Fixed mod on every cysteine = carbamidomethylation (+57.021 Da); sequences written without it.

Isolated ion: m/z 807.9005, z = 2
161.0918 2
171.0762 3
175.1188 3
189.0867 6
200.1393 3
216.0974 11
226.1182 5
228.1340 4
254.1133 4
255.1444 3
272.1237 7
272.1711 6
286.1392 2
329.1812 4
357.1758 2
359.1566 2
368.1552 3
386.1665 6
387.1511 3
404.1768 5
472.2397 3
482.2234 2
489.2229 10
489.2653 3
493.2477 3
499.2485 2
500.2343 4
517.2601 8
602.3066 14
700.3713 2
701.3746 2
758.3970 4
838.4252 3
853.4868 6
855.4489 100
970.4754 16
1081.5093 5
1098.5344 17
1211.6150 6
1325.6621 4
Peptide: STTNLQDPGVLGCPR
Certainty: very high, 99%
Could also be: n/a
Elemental formula: C66H111N21O24S
Precursor mass error: +2.0 ppm
Intensity explained: 89%
Cleavages seen: 12 of 14
Source protein: Nuclear pore complex protein Nup205 (NUP205, Q92621)
Protein positions: 1016-1030
Taxon: Homo sapiens
Neutral mass: 1613.786 Da
Fragment annotation: a2 = 161.0918, b2-H2O = 171.0762, y1 = 175.1188, b2 = 189.0867, internal NL-CO = 200.1393, internal TN = 216.0974, internal NL = 228.1340, y2-NH3 = 255.1444, b3-H2O = 272.1237, y2 = 272.1711, internal TNL = 329.1812, internal LQD = 357.1758, b4-H2O = 386.1665, b4-NH3 = 387.1511, b4 = 404.1768, y4 = 489.2229, a5 = 489.2653, b5-H2O = 499.2485, b5-NH3 = 500.2343, b5 = 517.2601, y5 = 602.3066, y6 = 701.3746, y7 = 758.3970, y8-NH3 = 838.4252, y8 = 855.4489, y9 = 970.4754, y10-NH3 = 1081.5093, y10 = 1098.5344, y11 = 1211.6150, y12 = 1325.6621

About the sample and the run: The specimen is from Homo sapiens. Conditions of this sample: clinical group: histologically normal; time: adult; material: B cells; extract: basic reversed-phase peptide fractionation; method: basic reversed-phase fractionation, LTQ Orbitrap Elite; fraction: 04. Fragmentation = HCD.